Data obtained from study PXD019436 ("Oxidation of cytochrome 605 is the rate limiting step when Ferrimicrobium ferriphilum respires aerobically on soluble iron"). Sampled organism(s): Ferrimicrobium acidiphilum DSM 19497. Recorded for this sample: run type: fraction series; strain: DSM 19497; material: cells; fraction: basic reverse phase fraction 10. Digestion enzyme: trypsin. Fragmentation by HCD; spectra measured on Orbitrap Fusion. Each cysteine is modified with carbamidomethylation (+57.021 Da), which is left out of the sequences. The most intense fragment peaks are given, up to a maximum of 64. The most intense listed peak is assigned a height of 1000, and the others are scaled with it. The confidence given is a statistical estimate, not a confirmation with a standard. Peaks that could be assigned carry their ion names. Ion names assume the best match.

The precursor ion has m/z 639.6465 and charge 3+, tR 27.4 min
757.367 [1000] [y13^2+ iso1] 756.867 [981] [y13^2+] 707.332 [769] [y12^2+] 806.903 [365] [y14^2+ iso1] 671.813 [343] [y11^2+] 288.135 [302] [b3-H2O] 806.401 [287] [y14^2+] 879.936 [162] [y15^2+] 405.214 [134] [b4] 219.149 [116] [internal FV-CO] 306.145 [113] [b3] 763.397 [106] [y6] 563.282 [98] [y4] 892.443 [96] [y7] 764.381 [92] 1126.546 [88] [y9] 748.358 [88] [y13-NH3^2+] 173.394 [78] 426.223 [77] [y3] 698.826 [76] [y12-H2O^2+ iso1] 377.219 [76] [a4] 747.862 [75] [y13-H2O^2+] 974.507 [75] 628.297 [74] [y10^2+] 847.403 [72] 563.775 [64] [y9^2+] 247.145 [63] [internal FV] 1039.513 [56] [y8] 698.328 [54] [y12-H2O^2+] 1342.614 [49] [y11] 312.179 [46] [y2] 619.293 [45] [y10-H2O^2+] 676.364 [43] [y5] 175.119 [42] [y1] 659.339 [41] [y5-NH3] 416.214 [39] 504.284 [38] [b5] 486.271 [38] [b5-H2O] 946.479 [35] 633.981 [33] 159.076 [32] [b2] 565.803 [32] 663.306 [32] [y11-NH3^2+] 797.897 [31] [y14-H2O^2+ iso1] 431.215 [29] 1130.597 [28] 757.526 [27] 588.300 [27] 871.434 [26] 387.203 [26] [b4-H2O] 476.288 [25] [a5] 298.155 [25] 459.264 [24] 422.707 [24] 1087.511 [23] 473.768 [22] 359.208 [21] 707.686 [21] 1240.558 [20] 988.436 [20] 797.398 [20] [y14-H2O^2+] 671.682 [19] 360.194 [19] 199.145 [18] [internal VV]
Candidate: GTFVVASESFESLHNHR
Certainty: near certain
Other candidates: none
Mods: none
Elemental formula: C84H125N25O27
Error: -0.0 ppm
Intensity explained: 88%
Bond coverage: 15 of 16
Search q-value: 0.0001
Source protein: HTH-type transcriptional repressor PhnF (phnF, A0A0D8FZ03)
Location: 72-88
Protein's organism: Ferrimicrobium acidiphilum
Neutral mass: 1915.918 Da